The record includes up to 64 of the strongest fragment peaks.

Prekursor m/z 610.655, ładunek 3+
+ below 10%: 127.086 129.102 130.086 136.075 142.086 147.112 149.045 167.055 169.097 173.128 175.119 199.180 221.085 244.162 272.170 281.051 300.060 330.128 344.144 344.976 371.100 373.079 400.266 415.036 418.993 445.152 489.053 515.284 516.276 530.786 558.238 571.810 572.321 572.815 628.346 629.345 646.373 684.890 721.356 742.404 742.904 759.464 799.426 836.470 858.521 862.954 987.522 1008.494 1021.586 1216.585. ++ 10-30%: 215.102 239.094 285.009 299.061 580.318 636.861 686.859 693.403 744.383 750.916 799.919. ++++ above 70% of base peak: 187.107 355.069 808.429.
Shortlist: {"DVDDLIVQFRNDRPK": "secure"}
Elemental formula: C79H128N24O26
Share of listed intensity explained: 52%
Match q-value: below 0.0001
Protein: Hydrolase (BATR1942_03085, A0ABN3Z6U3)
Location: 141-155
Residues whose order the peaks leave open: D1-V2, Q8-D12
Interpreted peaks:
| m/z | ion |
|---|---|
| 129.10 | y1-H2O |
| 130.09 | y1-NH3 |
| 147.11 | y1 |
| 187.11 | a2 |
| 215.10 | b2 |
| 244.16 | y2 |
| 330.13 | b3 |
| 344.14 | internal-DDL |
| 400.27 | y3 |
| 445.15 | b4 |
| 530.79 | y8^2 |
| 558.24 | b5 |
| 571.81 | y9-NH3^2 |
| 580.32 | y9^2 |
| 628.35 | y10-NH3^2 |
| 636.86 | y10^2 |
| 684.89 | y11-NH3^2 |
| 693.40 | y11^2 |
| 742.40 | y12-NH3^2 |
| 742.90 | y12-NH3^2 iso1 |
| 750.92 | y12^2 |
| 799.43 | y13-H2O^2 |
| 799.92 | y13-NH3^2 |
| 808.43 | y13^2 |

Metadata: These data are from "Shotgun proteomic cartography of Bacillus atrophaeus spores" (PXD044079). The sample analysed here came from Bacillus atrophaeus ATCC 9372. Experimental condition: strain: ATCC 9372; material: spores; extract: SDS-PAGE single band, trypsin digest. Digestion of the proteins employed trypsin. Instrument | Q Exactive HF.